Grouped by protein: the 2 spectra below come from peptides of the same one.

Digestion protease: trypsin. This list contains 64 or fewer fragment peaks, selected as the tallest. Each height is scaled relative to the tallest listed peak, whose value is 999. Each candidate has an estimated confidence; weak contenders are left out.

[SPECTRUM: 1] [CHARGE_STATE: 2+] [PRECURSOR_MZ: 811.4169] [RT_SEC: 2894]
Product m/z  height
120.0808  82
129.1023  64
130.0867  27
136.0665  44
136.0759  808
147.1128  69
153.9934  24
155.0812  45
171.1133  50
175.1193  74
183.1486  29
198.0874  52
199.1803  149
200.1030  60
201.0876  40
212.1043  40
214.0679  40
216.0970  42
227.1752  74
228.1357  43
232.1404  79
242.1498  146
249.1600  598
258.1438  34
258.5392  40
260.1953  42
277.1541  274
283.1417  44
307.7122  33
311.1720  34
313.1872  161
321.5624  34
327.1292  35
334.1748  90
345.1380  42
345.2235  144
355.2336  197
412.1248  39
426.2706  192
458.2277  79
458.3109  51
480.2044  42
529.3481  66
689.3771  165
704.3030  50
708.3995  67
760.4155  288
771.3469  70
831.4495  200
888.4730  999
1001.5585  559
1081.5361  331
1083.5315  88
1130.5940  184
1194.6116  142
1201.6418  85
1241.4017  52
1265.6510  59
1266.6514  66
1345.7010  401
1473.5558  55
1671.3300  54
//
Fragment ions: {"136.0759": "imm Y", "171.1133": "int. LG", "175.1193": "y1", "198.0874": "int. GSA-H2O", "199.1803": "int. LL-CO", "200.1030": "int. GAA", "201.0876": "int. AE", "216.0970": "int. GSA", "227.1752": "int. LL", "232.1404": "y2", "242.1498": "int. LGA", "249.1600": "a2", "258.1438": "int. LGS", "277.1541": "b2", "313.1872": "int. LGAA", "334.1748": "b3", "345.1380": "int. GSAE", "345.2235": "y3", "355.2336": "int. ALLG", "458.3109": "y4", "529.3481": "y5", "689.3771": "y6", "760.4155": "y7", "831.4495": "y8", "888.4730": "y9", "1001.5585": "y10", "1130.5940": "y11", "1201.6418": "y12", "1345.7010": "y14"}
Candidates, best first:
  YLGSAELGAAC[Carbamidomethyl]ALLGR, probable, 90%

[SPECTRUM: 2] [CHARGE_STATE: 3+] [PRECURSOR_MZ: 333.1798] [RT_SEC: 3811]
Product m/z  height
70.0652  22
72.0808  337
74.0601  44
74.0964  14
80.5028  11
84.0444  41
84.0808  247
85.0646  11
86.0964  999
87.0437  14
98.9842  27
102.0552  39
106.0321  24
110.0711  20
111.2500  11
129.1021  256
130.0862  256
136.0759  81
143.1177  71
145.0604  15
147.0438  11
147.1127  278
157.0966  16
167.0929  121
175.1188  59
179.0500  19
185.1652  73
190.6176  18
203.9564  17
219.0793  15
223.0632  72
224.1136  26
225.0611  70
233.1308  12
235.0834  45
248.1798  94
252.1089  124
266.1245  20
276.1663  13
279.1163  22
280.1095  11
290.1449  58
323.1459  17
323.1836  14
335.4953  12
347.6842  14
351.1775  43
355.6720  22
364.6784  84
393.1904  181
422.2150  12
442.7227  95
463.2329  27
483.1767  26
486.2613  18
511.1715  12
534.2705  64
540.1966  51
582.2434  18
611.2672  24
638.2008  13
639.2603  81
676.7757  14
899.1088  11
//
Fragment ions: {"72.0808": "imm V", "74.0601": "y1^2", "84.0808": "imm K-NH3", "86.0964": "imm L/I", "110.0711": "imm H", "129.1021": "y1-H2O", "130.0862": "y1-NH3", "147.1127": "y1", "157.0966": "int. VG", "185.1652": "a2", "224.1136": "int. GH[Carbamidomethyl]-CO", "252.1089": "int. GH[Carbamidomethyl]", "266.1245": "int. H[Carbamidomethyl]A", "323.1459": "int. GH[Carbamidomethyl]A", "351.1775": "int. VGH[Carbamidomethyl]", "364.6784": "y6^2", "393.1904": "y7^2", "422.2150": "int. VGH[Carbamidomethyl]A", "442.7227": "y8^2", "463.2329": "y4", "483.1767": "int. GH[Carbamidomethyl]AC[Carbamidomethyl]", "534.2705": "y5"}
Candidates, best first:
  IVGH[Carbamidomethyl]AC[Carbamidomethyl]GVK, probable, 90%

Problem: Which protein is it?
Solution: Aconitate hydratase B (acnB, P56418, Helicobacter pylori).

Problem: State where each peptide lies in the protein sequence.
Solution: IVGHACGVK (379-387), YLGSAELGAACALLGR (801-816).

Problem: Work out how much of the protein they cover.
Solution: Coverage 3% (25/852 residues).